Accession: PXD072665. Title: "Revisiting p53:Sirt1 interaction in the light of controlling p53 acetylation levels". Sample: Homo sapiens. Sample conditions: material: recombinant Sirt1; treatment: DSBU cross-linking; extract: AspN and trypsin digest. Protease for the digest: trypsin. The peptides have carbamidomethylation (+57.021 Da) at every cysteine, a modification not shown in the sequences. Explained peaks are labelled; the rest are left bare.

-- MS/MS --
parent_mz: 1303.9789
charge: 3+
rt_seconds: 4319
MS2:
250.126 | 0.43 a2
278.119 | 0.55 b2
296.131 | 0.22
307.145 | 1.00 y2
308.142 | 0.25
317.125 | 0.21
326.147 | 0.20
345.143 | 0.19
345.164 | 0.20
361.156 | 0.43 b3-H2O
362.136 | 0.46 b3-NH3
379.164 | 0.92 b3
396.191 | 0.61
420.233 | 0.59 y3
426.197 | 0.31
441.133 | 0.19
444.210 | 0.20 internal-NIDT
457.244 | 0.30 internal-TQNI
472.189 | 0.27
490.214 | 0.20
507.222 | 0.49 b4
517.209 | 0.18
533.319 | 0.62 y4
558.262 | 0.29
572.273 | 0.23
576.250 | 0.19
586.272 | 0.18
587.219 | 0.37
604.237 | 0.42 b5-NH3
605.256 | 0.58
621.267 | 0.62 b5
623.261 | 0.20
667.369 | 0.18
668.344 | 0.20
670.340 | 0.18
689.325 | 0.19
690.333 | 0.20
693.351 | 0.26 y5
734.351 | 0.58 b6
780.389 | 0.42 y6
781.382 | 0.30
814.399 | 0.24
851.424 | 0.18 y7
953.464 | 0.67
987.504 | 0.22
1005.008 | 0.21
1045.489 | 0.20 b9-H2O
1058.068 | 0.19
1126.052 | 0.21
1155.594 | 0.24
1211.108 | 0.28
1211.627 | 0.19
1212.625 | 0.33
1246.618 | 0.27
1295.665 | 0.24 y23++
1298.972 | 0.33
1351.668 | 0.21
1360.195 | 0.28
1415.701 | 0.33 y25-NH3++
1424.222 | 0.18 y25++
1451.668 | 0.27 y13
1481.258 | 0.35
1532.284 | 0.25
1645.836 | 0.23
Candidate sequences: {"NYTQNIDTLEQVAGIQRIIQCHGSFATASCLICK": "high"}
Modifications: only the fixed ones
Formula: C166H269N49O54S3
Calculated mass: 3908.8972 Da
Organism: Homo sapiens
Order taken from the database: N1-Y2, D7-L9, E10-Q11, V12-C21, H22-T27, C33-K34